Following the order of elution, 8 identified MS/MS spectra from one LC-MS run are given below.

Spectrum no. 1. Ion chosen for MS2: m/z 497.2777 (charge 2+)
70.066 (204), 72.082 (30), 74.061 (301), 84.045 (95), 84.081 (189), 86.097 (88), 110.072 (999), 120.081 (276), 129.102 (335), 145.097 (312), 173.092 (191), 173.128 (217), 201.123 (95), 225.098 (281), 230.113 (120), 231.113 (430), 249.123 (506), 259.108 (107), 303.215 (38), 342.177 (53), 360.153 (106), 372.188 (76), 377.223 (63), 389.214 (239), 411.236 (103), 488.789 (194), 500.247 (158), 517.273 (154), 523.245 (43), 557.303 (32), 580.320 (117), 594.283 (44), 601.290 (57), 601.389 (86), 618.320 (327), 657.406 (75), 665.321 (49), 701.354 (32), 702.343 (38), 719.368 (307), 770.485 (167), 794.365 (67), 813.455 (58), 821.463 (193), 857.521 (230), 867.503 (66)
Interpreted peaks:
303.22  y2
821.46  y7
411.24  y7 2+
173.09  b2
230.11  b3
74.06  a1
145.10  a2
72.08  imm. V
84.05  imm. Q-NH3
84.08  imm. K-NH3
Rank 1: TAGYQAVKR
Posterior probability: 0.90
Formula: C43H72N14O13
Theoretical neutral mass: 992.5403 Da

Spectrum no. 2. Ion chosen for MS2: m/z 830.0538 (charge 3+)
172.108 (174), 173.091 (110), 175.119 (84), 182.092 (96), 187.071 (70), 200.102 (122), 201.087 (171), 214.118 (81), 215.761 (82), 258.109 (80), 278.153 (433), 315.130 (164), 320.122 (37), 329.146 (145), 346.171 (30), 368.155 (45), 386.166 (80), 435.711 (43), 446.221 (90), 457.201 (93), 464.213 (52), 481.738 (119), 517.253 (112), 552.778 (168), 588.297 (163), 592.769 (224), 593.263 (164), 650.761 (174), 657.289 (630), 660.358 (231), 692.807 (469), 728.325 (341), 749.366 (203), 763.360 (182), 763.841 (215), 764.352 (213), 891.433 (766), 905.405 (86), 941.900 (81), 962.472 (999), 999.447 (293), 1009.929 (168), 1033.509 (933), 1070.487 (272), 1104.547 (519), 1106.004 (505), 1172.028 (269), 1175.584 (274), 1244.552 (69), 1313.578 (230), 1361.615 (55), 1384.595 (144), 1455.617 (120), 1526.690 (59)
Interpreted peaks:
278.15  y2
464.21  y4
749.37  y6
891.43  y8
446.22  y8 2+
962.47  y9
481.74  y9 2+
1033.51  y10
517.25  y10 2+
1104.55  y11
552.78  y11 2+
1175.58  y12
588.30  y12 2+
763.36  y22 3+
201.09  b2
329.15  b3
457.20  b4
435.71  b7 2+
999.45  b8
1070.49  b9
592.77  b11 2+
1313.58  b12
657.29  b12 2+
1384.60  b13
692.81  b13 2+
728.33  b14 2+
1526.69  b15
763.84  b15 2+
1106.00  b22 2+
173.09  a2
187.07  int(GE)
214.12  int(AAA)
258.11  int(EQ)
315.13  int(EAGG)
368.16  int(EQQ-H2O)
386.17  int(EQQ)
Rank 1: AEQQQREEAGGEAAAAAAERGEMK
Posterior probability: 0.99
Formula: C98H162N34O40S
Theoretical neutral mass: 2487.1408 Da

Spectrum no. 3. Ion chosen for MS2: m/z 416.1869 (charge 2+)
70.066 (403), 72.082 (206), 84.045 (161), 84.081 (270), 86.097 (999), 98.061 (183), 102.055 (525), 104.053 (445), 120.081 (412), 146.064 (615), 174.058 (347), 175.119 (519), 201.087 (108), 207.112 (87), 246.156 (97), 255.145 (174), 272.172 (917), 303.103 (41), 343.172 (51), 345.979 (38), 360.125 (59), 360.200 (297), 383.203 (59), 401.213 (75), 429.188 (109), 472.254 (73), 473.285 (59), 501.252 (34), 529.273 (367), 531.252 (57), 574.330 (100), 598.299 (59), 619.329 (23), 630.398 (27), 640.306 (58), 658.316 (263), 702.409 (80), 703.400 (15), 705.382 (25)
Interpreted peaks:
175.12  y1
272.17  y2
401.21  y3
472.25  y4
529.27  y5
658.32  y6
174.06  b1
303.10  b2
360.13  b3
255.15  y2-NH3
383.20  y3-H2O
640.31  y6-H2O
146.06  a1
201.09  int(AE)
70.07  imm. P
84.05  imm. E-H2O
102.06  imm. E
104.05  imm. M
Rank 1: (ac)-MEGAEPR
Posterior probability: 0.99
Formula: C33H54N10O13S
Theoretical neutral mass: 830.3593 Da
Probably mixed in: YQHLMTINAR [z=3] - y2 246.16, y3 360.20, b3 429.19, y4 473.29, y5 574.33

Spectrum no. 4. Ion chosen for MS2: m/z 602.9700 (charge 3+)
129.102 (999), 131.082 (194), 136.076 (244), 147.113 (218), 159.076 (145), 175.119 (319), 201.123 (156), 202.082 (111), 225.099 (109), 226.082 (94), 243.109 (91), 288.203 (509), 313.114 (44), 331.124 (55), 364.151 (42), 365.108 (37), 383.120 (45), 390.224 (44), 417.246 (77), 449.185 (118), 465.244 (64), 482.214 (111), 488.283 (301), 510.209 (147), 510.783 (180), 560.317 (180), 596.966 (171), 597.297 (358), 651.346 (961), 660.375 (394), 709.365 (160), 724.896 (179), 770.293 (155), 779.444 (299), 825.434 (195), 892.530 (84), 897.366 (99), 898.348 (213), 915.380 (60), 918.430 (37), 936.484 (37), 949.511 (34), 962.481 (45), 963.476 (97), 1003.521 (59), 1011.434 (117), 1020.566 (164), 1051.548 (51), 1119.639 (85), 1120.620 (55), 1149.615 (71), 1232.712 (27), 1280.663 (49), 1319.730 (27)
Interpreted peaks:
175.12  y1
288.20  y2
417.25  y3
488.28  y4
651.35  y5
779.44  y6
390.22  y6 2+
892.53  y7
1149.62  y9
1280.66  y10
709.37  y11 2+
243.11  b2
915.38  b7
225.10  b2-H2O
226.08  b2-NH3
510.21  b4-NH3
770.29  b6-NH3
897.37  b7-H2O
898.35  b7-NH3
449.19  b7-H2O 2+
1011.43  b8-NH3
596.97  precursor-H2O 3+
597.30  precursor-NH3 3+
364.15  int(YAE)
136.08  imm. Y
Rank 1: QNFHMEQLKYAELR
Posterior probability: 0.99
Formula: C80H123N23O23S
Theoretical neutral mass: 1805.8883 Da

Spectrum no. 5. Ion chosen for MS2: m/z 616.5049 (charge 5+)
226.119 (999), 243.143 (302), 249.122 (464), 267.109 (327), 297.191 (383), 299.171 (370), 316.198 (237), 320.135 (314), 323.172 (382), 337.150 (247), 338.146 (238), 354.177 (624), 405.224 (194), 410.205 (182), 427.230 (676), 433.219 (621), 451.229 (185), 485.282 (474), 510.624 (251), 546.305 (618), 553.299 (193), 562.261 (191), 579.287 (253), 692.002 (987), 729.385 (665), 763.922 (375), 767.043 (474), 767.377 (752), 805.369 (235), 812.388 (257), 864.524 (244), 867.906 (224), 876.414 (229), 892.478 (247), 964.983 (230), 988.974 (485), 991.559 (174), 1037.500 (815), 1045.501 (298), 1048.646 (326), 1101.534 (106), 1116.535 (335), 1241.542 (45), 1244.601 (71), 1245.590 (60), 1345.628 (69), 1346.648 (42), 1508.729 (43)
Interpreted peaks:
1045.50  y7
1116.54  y8
1508.73  y11
812.39  y12 2+
876.41  y13 2+
988.97  y15 2+
1037.50  y16 2+
692.00  y16 3+
1101.53  y18 2+
767.04  y19 3+
299.17  b3
427.23  b4
867.91  y13-NH3 2+
410.21  b4-NH3
226.12  int(PGA)
323.17  int(PPQ)
354.18  int(QQP)
451.23  int(PQQP)
579.29  int(PQQPGA)
767.38  y19 3+ 13C
Rank 1: IGQQPQQPGAPPQQDYTKAWEEYYKK
Posterior probability: 0.90
Formula: C140H204N36O43
Theoretical neutral mass: 3077.4883 Da

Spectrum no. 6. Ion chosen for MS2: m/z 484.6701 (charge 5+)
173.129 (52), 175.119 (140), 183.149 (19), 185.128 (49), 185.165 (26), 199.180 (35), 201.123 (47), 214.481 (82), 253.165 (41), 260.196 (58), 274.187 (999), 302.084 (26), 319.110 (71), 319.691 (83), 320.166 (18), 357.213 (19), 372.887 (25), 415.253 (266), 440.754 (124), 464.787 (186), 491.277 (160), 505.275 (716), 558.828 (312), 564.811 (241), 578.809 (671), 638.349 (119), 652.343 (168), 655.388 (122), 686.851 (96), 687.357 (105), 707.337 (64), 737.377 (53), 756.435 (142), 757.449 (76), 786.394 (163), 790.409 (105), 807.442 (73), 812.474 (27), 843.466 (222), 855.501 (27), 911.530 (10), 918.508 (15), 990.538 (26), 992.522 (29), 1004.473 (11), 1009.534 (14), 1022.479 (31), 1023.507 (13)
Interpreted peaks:
175.12  y1
274.19  y2
415.25  y7 2+
464.79  y8 2+
558.83  y10 2+
372.89  y10 3+
319.69  b5 2+
440.75  b7 2+
1009.53  b8
505.28  b8 2+
578.81  b9 2+
652.34  b10 2+
812.47  y7-NH3
253.17  b2-NH3
992.52  b8-NH3
686.85  b11-H2O 2+
737.38  b12-H2O 2+
173.13  int(TV-CO)
201.12  int(TV)
687.36  b11-H2O 2+ 13C
Rank 1: IRPRDLEEFFSTVGKVRDVR
Posterior probability: 0.90
Formula: C107H175N33O31
Theoretical neutral mass: 2418.3132 Da

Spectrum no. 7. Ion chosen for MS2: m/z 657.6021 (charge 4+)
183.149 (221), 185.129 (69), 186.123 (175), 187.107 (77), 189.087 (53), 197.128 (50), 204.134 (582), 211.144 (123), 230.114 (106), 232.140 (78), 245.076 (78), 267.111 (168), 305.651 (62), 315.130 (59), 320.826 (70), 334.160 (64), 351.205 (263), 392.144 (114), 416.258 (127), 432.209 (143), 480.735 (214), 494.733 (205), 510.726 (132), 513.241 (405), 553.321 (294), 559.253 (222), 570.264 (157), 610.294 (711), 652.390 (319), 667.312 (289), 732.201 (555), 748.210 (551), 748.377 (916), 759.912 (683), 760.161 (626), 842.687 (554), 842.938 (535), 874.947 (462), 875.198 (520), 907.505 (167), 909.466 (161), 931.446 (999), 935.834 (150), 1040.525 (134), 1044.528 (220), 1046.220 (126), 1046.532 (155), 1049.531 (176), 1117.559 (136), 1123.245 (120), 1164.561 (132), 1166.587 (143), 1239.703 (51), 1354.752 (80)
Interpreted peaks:
416.26  y3
553.32  y4
652.39  y5
1239.70  y10
1354.75  y11
189.09  b2
931.45  b9
1044.53  b10
Rank 1: TSERLASGEITQDEFLVVVHQIR
Posterior probability: 0.90
Formula: C114H187N33O38
Theoretical neutral mass: 2626.3715 Da

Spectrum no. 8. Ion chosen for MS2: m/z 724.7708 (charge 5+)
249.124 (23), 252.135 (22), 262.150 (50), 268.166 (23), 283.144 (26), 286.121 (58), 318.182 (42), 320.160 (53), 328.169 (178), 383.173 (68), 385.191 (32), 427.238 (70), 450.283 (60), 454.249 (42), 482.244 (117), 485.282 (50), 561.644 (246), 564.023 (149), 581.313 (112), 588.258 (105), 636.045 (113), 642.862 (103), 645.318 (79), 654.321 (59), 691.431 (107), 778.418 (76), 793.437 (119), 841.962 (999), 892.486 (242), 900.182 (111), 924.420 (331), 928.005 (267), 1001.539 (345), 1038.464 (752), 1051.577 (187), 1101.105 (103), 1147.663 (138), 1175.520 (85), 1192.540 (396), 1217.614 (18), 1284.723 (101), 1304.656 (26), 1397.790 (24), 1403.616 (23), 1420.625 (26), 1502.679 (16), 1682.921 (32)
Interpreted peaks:
450.28  y3
691.43  y5
1147.66  y10
1284.72  y11
642.86  y11 2+
1397.79  y12
793.44  y14 2+
1682.92  y15
841.96  y15 2+
561.64  y15 3+
892.49  y16 2+
928.01  y17 2+
1001.54  y18 2+
924.42  b8
1038.46  b9
1192.54  b11
1420.63  b13
1175.52  b11-NH3
588.26  b11-NH3 2+
1403.62  b13-NH3
1502.68  b14-NH3
249.12  int(TF)
252.14  int(PGP)
286.12  int(GPM)
318.18  int(VFA)
320.16  int(TFA)
328.17  int(PMV)
383.17  int(PGPM)
385.19  int(GPMV)
427.24  int(PMVV)
482.24  int(PGPMV)
581.31  int(PGPMVV)
Rank 1: AFDRTFADNPGPMVVFATPGMLHAGQSLQIFRK
Posterior probability: 0.90
Formula: C164H251N45O44S2
Theoretical neutral mass: 3618.8228 Da

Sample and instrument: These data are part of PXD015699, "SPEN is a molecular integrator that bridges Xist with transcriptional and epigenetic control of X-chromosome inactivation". Sample origin: Mus musculus. Sample details: material: nuclear extract; extract: GFP-trap immunoprecipitate. Proteins were subjected to digestion with trypsin. Fragmentation was carried out by HCD, with Q Exactive HF-X as the instrument.